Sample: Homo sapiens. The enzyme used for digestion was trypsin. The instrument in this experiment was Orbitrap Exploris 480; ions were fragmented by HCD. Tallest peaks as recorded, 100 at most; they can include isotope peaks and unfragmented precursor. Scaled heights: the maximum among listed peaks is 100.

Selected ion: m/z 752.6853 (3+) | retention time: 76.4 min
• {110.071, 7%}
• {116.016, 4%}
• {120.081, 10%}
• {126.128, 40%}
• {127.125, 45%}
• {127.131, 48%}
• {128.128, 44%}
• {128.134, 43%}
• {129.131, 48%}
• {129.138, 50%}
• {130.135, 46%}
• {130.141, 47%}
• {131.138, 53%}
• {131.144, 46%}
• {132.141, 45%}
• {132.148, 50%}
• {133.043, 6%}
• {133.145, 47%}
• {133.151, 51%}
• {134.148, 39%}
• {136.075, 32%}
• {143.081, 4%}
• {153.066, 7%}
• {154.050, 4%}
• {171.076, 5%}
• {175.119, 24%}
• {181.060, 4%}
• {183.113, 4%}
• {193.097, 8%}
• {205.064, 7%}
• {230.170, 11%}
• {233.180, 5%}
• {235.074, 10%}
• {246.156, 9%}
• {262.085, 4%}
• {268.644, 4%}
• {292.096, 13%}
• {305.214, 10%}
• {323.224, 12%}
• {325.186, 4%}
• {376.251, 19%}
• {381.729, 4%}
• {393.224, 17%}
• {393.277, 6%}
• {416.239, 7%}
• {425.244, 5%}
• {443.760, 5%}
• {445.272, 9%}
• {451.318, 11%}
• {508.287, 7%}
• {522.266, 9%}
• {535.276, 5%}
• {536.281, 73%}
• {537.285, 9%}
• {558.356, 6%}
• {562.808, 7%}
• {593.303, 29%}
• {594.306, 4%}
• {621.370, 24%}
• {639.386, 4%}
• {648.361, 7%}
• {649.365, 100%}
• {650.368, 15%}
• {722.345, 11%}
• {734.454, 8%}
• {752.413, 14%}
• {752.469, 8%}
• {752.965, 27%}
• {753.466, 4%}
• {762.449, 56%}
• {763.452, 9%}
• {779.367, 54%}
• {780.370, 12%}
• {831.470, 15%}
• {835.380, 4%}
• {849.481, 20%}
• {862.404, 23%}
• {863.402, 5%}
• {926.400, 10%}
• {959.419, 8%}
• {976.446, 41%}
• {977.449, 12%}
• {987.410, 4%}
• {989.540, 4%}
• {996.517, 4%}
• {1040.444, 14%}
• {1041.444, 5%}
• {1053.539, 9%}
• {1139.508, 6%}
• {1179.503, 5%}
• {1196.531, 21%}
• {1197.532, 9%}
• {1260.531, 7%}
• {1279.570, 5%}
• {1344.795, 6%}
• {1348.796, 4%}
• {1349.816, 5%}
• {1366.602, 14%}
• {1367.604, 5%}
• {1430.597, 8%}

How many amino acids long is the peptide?
The peptide is 17 residues long.

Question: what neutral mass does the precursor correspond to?
Taking the proton mass 1.00728 off the m/z and then multiplying by 3 gives 2255.034 Da.

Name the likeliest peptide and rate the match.
[+304.2071]-AC[+57.0215]LISM[+15.9949]GYNM[+15.9949]GEAEFAR (confident)

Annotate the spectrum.
b3: 649.365
b2: 536.281
b4: 762.449
y7: 779.367
reporter ion: 131.138
reporter ion: 133.151
reporter ion: 132.148
reporter ion: 129.138
reporter ion: 129.131
reporter ion: 127.131
reporter ion: 130.141
reporter ion: 133.145
reporter ion: 130.135
reporter ion: 131.144
reporter ion: 127.125
reporter ion: 132.141
reporter ion: 128.128
reporter ion: 128.134
y9-CH4SO: 976.446
reporter ion: 126.128
reporter ion: 134.148
imm(Y): 136.075
y5: 593.303
y1: 175.119
a3: 621.370
y8-CH4SO: 862.404
y11-CH4SO: 1196.531
b5: 849.481
b1: 376.251
y3: 393.224
b5-H2O: 831.470
b3 13C: 650.368
y9: 1040.444
int. SM[+15.9949]G: 292.096
y7 13C: 780.370
y9-CH4SO 13C: 977.449
y6: 722.345
whole tag: 305.214
y8: 926.400
imm(F): 120.081
int. SM[+15.9949]: 235.074
b4 13C: 763.452
y4: 522.266
b7: 1053.539
b2 13C: 537.285
y11-CH4SO 13C: 1197.532
y2: 246.156
a4: 734.454
y13-CH4SO: 1430.597
y11: 1260.531
int. M[+15.9949]G: 205.064
a2: 508.287
y10-CH4SO: 1139.508
imm(C(cam)): 133.043
y8-CH4SO 13C: 863.402
y9 13C: 1041.444
b7-CH4SO: 989.540
b6: 996.517
int. NM[+15.9949]: 262.085
y5 13C: 594.306

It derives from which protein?
Isoform 2 of Alpha-actinin-1 (ACTN1, P12814-2), residues 773 to 789 (other genes whose proteins hold it: 2).

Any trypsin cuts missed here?
It has none.

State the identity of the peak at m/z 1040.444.
Assignment for m/z 1040.444: y9, i.e. the last 9 residues (NMGEAEFAR), charge 1+.

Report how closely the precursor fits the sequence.
Error in ppm: -0.2 (calculated m/z 752.6855).